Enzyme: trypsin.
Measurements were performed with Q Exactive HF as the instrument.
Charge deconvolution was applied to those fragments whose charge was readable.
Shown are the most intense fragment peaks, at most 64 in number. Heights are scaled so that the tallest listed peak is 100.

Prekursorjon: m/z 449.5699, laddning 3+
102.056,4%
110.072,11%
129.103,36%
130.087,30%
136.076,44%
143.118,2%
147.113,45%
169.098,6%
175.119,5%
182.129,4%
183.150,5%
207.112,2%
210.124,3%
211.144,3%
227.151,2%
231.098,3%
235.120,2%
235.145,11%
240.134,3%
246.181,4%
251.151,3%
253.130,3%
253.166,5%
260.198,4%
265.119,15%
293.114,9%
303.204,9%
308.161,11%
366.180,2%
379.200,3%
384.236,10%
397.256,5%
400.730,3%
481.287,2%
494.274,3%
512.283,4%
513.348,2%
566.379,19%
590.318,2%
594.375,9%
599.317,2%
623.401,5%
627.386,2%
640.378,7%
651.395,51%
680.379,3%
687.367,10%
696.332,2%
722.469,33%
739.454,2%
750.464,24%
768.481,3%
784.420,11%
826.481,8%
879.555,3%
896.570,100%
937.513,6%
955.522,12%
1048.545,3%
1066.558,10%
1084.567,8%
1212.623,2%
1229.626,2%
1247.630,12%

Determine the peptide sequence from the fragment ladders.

With m/z 449.5699 and charge 3+, the precursor has a neutral mass of 1345.688 Da.

With water plus a proton (19.018) as the starting point, the y ladder from the C-terminus reads:
y1 147.113: +128.095 = K
y2 260.198: +113.085 = L/I
y3 397.256: +137.058 = H
y4 512.283: +115.027 = D
y5 640.378: +128.095 = K
y6 739.454: +99.076 = V
y7 826.481: +87.027 = S
y8 955.522: +129.041 = E
y9 1084.567: +129.045 = E
y10 1247.630: +163.063 = Y
Final y -> MH+: 99.07 = V

The peptide VYEESVKDHLK is the match, with a theoretical mass of 1345.688 Da. Caveat: nothing in these steps tells L from I.

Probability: 0.99
Matched peaks: 147.11 is y1, 136.08 is Y immonium, 129.10 is y1-H2O, 130.09 is y1-NH3, 1247.63 is y10, 955.52 is y8, 235.15 is a2, 110.07 is H immonium, 1066.56 is y9-H2O, 826.48 is y7, 1084.57 is y9, 640.38 is y5, 937.51 is y8-H2O, 397.26 is y3, 512.28 is y4, 260.20 is y2, 102.06 is E immonium, 494.27 is y4-H2O, 1229.63 is y10-H2O, 739.45 is y6, 366.18 is int. DHL